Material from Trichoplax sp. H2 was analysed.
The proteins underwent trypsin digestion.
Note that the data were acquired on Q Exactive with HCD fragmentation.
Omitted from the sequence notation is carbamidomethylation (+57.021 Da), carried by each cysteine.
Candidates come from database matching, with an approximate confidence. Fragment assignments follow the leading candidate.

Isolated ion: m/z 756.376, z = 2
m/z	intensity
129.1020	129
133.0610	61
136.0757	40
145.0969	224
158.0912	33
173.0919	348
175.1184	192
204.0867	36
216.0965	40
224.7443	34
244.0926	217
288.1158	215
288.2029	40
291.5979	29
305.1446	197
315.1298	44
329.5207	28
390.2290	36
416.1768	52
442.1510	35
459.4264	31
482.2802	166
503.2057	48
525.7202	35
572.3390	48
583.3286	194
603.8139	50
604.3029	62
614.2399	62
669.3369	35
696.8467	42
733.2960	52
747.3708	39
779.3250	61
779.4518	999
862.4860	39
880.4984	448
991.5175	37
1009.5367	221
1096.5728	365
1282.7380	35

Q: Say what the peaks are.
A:
175.12	y1
288.20	y2
482.28	y4
583.33	y5
779.45	y7
390.23	y7^2
880.50	y8
1009.54	y9
1096.57	y10
173.09	b2
288.12	b3
416.18	b4
503.21	b5
733.30	b7
158.09	y1-17
862.49	y8-18
991.52	y9-18
603.81	y11-18^2
604.30	y11-17^2
696.85	y13-18^2
614.24	b6-18
145.10	a2
747.37	parent-18^2
216.10	internal QS
244.09	internal DQ
315.13	internal ADQ

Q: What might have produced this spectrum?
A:
1) TADQSETPVTGHIR [0.99]

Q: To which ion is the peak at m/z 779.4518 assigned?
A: m/z 779.4518 is identified as y7, representing the last 7 residues (PVTGHIR), charge 1+.

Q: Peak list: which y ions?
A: y1, y2, y4, y5, y7, y8, y9 and y10.

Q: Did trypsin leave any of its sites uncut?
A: None.